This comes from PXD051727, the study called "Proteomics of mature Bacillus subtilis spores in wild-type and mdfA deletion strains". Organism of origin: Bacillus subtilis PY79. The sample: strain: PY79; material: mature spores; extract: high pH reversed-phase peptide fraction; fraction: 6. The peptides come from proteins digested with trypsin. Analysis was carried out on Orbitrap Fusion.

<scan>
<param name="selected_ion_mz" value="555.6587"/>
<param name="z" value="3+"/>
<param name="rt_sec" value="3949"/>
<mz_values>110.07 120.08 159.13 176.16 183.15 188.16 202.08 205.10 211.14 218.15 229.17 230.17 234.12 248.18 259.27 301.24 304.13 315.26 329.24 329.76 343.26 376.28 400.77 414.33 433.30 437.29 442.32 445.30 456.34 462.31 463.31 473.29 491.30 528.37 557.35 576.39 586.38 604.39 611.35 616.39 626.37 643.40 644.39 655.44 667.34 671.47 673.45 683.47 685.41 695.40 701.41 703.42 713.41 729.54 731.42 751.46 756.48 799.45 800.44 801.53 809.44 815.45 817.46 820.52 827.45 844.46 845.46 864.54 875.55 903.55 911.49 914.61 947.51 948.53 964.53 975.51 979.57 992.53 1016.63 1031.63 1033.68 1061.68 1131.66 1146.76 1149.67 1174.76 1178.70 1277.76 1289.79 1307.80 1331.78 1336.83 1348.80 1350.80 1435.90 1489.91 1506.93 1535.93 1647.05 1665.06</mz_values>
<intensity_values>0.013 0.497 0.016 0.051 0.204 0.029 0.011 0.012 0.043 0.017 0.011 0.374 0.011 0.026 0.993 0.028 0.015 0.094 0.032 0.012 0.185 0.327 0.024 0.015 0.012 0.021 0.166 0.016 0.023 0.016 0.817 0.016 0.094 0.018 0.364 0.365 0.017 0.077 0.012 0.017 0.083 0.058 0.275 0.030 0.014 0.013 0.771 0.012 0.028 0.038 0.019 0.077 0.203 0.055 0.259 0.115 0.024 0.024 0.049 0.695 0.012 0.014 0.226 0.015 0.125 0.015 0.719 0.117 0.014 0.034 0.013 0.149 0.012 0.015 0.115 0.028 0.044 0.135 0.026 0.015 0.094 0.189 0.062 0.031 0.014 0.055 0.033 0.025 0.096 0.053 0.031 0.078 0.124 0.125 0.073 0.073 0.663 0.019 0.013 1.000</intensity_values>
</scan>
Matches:
#1 [TMT6plex]-IVDSSNFPISK[TMT6plex] [high]
Modifications: a TMT 6/10/11-plex tag on the N-terminus and a TMT 6/10/11-plex tag on K11
Calculated monoisotopic mass: 1663.9551 Da
Share of listed intensity explained: 52%
Backbone bonds with an ion: 10 of 10
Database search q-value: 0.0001
Protein: Oxalate decarboxylase OxdD (oxdD, O34767)
Protein positions: 253-263
Neutral mass: 1663.954 Da
Order taken from the database: none
Identified fragments: 120.08: Imm-F, 183.15: internal PI-CO, 202.08: internal SN, 211.14: internal PI, 230.17: cleaved tag, 315.26: a1, 343.26: b1, 376.28: y1, 414.33: a2, 442.32: b2, 445.30: y2-H2O, 463.31: y2, 557.35: b3, 576.39: y3, 616.39: a4, 626.37: b4-H2O, 644.39: b4, 655.44: y4-H2O, 673.45: y4, 703.42: a5, 713.41: b5-H2O, 731.42: b5, 817.46: a6, 820.52: y5, 827.45: b6-H2O, 845.46: b6, 964.53: a7, 975.51: b7-NH3, 992.53: b7
Likely also present: [TMT6plex]-VK[TMT6plex]DIFIDK[TMT6plex] (3+), giving 491.30: y2, 604.39: y3, 751.46: y4, 801.53: b3, 864.54: y5, 914.61: b4, 979.57: y6, 1061.68: b5, 1174.76: b6, 1289.79: b7, 1336.83: y7